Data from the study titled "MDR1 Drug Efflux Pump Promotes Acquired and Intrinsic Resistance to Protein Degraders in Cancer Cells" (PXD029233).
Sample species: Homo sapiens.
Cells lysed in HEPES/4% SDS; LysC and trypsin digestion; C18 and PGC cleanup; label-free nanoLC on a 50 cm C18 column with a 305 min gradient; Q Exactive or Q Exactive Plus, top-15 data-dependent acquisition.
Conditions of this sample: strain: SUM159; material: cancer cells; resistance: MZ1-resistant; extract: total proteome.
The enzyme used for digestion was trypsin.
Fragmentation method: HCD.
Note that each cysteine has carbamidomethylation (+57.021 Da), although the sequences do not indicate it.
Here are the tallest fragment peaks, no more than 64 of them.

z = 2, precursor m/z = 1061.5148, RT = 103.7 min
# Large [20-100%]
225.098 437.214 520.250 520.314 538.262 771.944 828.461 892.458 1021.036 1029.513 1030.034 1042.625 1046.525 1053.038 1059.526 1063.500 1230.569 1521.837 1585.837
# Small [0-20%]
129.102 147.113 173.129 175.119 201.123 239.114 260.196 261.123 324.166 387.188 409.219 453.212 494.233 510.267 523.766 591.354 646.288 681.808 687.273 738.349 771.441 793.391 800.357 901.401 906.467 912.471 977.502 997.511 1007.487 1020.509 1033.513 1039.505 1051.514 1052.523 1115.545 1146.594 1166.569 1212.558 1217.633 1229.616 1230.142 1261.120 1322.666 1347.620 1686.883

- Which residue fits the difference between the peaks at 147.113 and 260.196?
  The distance between the peaks is 113.083, which fits the residue mass of leucine or isoleucine (L/I), 113.084.

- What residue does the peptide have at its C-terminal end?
  It is lysine (K).

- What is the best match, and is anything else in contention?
  - HSVESM[Oxidation]ITTLDPGM[Oxidation]APYIK | 0.99

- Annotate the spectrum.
  147.11 y1 | 260.20 y2 | 520.31 y4 | 591.35 y5 | 892.46 y8 | 1007.49 y9 | 1322.67 y12 | 225.10 b2 | 324.17 b3 | 453.21 b4 | 687.27 b6 | 800.36 b7 | 901.40 b8 | 1115.55 b10 | 1230.57 b11 | 129.10 y1-H2O | 828.46 y8-CH4SO | 1166.57 b11-CH4SO | 1212.56 b11-H2O | 1029.51 precursor-CH4SO++ | 1052.52 precursor-H2O++

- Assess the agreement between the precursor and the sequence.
  Theoretical m/z 1061.5134; mass error +1.3 ppm.

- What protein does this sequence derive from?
  Protein PRRC1 (PRRC1, Q96M27), residues 235 to 253.

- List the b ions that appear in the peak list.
  b2, b3, b4, b6, b7, b8, b10 and b11.

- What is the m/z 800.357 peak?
  That's b7 at m/z 800.357, in other words the first 7 residues (HSVESMI), charge 1+.